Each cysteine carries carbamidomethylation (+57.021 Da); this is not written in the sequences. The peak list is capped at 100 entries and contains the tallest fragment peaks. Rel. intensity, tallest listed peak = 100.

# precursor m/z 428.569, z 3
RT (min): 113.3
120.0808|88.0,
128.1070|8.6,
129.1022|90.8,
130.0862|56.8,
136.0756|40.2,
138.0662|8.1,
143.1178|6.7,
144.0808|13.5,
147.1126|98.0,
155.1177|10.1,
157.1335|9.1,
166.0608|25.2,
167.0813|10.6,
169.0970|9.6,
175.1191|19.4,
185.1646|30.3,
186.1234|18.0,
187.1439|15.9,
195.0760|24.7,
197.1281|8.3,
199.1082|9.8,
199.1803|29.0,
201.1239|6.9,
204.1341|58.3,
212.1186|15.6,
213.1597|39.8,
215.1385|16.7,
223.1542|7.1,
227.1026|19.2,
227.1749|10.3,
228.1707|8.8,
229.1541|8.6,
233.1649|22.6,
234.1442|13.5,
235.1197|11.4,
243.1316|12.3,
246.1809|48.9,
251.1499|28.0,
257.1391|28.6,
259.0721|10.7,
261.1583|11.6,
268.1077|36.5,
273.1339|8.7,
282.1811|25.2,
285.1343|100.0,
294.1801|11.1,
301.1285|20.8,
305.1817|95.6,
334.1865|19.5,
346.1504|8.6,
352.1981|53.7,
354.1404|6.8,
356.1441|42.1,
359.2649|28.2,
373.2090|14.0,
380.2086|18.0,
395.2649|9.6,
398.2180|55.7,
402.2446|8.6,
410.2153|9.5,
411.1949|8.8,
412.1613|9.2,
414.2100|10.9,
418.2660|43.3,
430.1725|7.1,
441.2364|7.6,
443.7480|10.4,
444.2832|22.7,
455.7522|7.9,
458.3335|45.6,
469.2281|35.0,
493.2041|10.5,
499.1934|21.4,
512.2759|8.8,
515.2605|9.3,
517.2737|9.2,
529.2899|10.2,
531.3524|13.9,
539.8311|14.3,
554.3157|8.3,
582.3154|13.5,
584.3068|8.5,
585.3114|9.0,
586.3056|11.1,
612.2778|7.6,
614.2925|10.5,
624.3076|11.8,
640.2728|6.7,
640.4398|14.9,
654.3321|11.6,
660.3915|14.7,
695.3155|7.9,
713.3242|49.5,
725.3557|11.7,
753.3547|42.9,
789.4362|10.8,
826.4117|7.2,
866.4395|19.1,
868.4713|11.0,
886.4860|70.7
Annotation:
ion	m/z
y1	147.1126
y2	204.1341
y3	305.1817
y4	418.2660
y5	531.3524
y6	660.3915
y7	789.4362
y8	886.4860
y8++	443.7480
y9++	512.2759
b2	261.1583
b3	398.2180
b5	624.3076
b6	753.3547
b7	866.4395
y1-H2O	129.1022
y1-NH3	130.0862
y2-H2O	186.1234
y4-NH3++	201.1239
y8-H2O	868.4713
b3-H2O	380.2086
a2	233.1649
a6	725.3557
PEQ(+0.98) internal	356.1441
PEQ(+0.98)L internal	469.2281
HPEQ(+0.98) internal	493.2041
PEQ(+0.98)LI internal	582.3154
immonium F	120.0808
Ranked matches:
1. LFHPEQ(+0.98)LITGK, 0.65
2. IFHPEQ(+0.98)LITGK, 0.30
The I/L forms fit the peaks equally well.

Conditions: Organism: Homo sapiens. Recorded for this sample: run type: fraction series; strain: HEK293; material: cells; dose: 250 µg peptide; fraction: 06. Precursor fragmentation: HCD.